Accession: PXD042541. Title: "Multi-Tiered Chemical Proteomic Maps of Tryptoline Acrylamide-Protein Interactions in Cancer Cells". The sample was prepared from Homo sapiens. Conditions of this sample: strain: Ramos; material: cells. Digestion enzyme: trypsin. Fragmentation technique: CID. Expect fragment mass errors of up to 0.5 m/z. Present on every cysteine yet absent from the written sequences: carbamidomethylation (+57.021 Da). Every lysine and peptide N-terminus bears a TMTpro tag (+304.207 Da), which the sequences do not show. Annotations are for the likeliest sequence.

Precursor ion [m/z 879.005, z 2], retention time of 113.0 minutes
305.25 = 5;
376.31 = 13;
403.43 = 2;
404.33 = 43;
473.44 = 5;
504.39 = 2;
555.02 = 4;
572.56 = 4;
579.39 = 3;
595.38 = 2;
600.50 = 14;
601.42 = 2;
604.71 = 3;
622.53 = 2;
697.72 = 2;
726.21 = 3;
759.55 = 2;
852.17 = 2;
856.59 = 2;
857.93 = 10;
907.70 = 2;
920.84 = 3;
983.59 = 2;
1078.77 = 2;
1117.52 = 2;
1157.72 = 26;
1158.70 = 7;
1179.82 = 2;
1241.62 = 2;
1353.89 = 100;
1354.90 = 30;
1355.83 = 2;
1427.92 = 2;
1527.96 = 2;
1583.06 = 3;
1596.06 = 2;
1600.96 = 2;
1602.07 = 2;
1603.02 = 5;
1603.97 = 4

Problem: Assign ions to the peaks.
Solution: 403.43 y3 +LDR; 1157.72 y10; 579.39 y10++; 1353.89 y12 +PV; 404.33 b1 +V; 600.50 b3 +PV; 697.72 b4 +P; 1078.77 b8; 1354.90 b10 +FE; 1583.06 b12 +LD; 376.31 a1; 473.44 a2; 572.56 a3; 601.42 b3 M+1; 1158.70 y10 M+1; 1355.83 b10 M+1

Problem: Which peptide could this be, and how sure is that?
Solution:
- VPVPPNVAFELDR [99%]

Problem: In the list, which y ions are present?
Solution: y3, y10 and y12.

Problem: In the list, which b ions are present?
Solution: b1, b3, b4, b8, b10 and b12.

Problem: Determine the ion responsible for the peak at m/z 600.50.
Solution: Peak at m/z 600.50, assigned b3: the first 3 residues (VPV), charge 1+.